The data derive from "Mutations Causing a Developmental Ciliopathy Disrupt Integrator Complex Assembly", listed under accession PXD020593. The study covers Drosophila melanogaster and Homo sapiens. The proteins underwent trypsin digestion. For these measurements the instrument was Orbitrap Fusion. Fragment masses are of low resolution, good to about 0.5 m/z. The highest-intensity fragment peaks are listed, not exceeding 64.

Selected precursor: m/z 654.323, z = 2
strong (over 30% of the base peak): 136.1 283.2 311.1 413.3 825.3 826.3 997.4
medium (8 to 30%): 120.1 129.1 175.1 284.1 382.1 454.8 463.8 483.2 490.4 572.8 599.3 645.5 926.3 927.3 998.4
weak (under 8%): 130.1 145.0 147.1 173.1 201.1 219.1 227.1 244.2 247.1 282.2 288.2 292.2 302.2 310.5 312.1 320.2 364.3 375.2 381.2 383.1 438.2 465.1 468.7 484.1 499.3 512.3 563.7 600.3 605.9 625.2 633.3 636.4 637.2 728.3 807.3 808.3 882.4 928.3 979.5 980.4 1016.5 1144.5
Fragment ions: 175.1 (y1) | 288.2 (y2) | 375.2 (y3) | 512.3 (y4) | 599.3 (y5) | 728.3 (y6) | 825.3 (y7) | 413.3 (y7^2+) | 926.3 (y8) | 463.8 (y8^2+) | 997.4 (y9) | 499.3 (y9^2+) | 1144.5 (y10) | 572.8 (y10^2+) | 311.1 (b2) | 382.1 (b3) | 483.2 (b4) | 807.3 (y7-H2O) | 454.8 (y8-H2O^2+) | 979.5 (y9-H2O) | 490.4 (y9-H2O^2+) | 465.1 (b4-H2O) | 283.2 (a2) | 645.5 (precursor-H2O^2+) | 120.1 (Imm-F) | 383.1 (b3 M+1) | 484.1 (b4 M+1) | 600.3 (y5 M+1) | 826.3 (y7 M+1) | 927.3 (y8 M+1) | 998.4 (y9 M+1)
Match: YFATPESHSLR [firm]
PTMs: none
Elemental formula: C59H86N16O18
Theoretical neutral mass: 1306.6306 Da
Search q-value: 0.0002
Source protein: Integrator complex subunit 3 (IntS3, Q7PLS8)
Position in protein: 313-323
Order not shown by the fragments: none